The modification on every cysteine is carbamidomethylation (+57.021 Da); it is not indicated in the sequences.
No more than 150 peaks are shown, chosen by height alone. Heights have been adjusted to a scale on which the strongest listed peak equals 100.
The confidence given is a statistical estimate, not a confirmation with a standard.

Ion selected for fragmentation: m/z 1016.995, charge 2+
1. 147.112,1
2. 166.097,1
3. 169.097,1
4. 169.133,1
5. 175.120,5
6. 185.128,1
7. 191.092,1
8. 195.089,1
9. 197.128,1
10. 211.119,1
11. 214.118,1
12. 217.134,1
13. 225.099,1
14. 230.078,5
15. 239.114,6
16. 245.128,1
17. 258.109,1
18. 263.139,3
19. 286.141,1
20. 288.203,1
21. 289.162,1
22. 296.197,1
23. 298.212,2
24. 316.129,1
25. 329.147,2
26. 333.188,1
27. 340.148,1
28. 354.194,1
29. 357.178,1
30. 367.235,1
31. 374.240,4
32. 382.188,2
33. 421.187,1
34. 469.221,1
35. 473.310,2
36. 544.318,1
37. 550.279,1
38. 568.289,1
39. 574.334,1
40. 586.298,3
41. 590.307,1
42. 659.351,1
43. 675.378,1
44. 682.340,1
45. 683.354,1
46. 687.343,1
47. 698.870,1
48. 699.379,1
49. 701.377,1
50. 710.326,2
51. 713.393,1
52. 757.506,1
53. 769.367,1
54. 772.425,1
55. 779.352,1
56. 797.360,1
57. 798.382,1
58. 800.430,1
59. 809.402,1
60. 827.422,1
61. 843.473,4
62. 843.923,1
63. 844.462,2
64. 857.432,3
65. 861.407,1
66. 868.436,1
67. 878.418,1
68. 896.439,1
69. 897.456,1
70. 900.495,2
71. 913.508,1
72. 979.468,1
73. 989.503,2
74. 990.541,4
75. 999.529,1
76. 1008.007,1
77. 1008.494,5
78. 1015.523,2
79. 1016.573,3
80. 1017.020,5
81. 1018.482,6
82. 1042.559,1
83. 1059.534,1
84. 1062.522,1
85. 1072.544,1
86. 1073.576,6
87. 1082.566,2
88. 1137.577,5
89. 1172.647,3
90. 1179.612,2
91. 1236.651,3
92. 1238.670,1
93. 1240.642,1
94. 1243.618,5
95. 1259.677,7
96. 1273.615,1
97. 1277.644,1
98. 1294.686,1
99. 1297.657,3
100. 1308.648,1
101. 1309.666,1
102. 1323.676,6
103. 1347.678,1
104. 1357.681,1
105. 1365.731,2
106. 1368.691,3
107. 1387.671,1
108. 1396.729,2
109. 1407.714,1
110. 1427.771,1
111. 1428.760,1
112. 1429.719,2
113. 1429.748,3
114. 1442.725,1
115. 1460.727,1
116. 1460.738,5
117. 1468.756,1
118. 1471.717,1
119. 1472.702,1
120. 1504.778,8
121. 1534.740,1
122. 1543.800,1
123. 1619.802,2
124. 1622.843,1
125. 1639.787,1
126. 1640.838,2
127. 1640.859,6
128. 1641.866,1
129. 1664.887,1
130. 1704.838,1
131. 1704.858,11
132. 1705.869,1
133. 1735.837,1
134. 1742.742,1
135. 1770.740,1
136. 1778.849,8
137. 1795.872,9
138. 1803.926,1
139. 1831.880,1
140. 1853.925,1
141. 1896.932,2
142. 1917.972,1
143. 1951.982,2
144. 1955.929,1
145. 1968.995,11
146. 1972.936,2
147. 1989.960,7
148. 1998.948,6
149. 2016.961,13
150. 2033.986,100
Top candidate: DNVPFHSVM[Oxidation]FPATQLGTR (confidence 99%)
Modifications: oxidation on M9
Theoretical neutral mass: 2031.9836 Da
Explained intensity: 22%
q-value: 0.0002
Source protein: Methionine--tRNA ligase (metG, A0ABY3Z3T8)
Protein positions: 303-320
Organism: Streptomyces rimosus
Observed mass: 2031.975 Da
What each peak is: 1704.858 = y15, 1259.677 = y12-CH4SO, 1323.676 = y12, 1640.859 = y15-CH4SO, 1073.576 = y10-CH4SO, 1137.577 = y10, 1008.494 = parent-NH3++, 175.120 = y1, 230.078 = b2, 843.473 = y8, 990.541 = y9, 1236.651 = y11, 1172.647 = y11-CH4SO, 710.326 = b6, 329.147 = b3, 1396.729 = y13-CH4SO, 1460.727 = y13, 1442.725 = y13-H2O, 1641.866 = y15-CH4SO iso1, 1803.926 = y16, 1705.869 = y15 iso1, 1543.800 = y14-CH4SO, 843.923 = y15-H2O++, 1917.972 = y17, 797.360 = b7, 878.418 = b8-H2O, 779.352 = b7-H2O, 333.188 = y3, 979.468 = b9-CH4SO, 769.367 = a7, 675.378 = y6, 574.334 = y5

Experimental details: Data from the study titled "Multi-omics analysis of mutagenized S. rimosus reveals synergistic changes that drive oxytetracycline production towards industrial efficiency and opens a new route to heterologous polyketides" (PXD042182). The origin of the sample is Streptomyces rimosus subsp. rimosus. Proteins were proteolysed with trypsin. Instrument used: Q Exactive HF. The software merged each recognised isotope cluster into one peak at charge 1.